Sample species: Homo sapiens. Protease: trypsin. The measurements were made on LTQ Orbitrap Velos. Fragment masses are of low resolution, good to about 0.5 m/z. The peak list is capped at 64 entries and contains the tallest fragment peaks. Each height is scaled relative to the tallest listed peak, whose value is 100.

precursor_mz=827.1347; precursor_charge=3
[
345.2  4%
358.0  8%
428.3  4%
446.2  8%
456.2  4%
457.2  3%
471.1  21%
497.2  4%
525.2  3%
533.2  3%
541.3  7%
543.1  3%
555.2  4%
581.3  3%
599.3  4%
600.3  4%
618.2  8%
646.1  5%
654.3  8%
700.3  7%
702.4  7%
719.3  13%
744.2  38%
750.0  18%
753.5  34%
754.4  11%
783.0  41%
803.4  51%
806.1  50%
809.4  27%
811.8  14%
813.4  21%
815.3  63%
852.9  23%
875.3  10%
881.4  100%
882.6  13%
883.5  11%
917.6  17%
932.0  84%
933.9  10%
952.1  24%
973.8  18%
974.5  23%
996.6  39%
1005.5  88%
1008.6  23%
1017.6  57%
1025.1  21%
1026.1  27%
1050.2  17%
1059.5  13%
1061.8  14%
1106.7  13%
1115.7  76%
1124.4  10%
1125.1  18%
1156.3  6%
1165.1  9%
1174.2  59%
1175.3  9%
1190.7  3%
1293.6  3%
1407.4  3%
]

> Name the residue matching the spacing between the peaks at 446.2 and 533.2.
The difference is 87.0, which corresponds to serine (S), residue mass 87.0.

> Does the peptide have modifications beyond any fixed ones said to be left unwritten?
Yes, a SILAC label on K16.

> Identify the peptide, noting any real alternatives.
ADIQLLVYTIDDLIDK[Label:2H(4)]LSTIVN
P(correct): 98%
Other candidates: n/a

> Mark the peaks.
m/z 345.2: y3
m/z 446.2: y4
m/z 533.2: y5
m/z 618.2: y11²⁺
m/z 541.3: b5
m/z 654.3: b6
m/z 753.5: b7
m/z 917.6: b16²⁺
m/z 974.5: b17²⁺
m/z 1125.1: b20²⁺
m/z 1174.2: b21²⁺
m/z 1008.6: b18-H2O²⁺
m/z 1115.7: b20-H2O²⁺
m/z 1165.1: b21-H2O²⁺
m/z 1017.6: b9 or b18²⁺
m/z 1059.5: b19-H2O²⁺ or b19-NH3²⁺
m/z 754.4: b7+i

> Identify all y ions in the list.
y3, y4, y5 and y11.

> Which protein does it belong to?
Palmitoyl-protein thioesterase ABHD10, mitochondrial (ABHD10, Q9NUJ1), residues 285 to 306.

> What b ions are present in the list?
b5, b6, b7, b16, b17, b20 and b21.

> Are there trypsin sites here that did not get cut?
Missed sites: 0.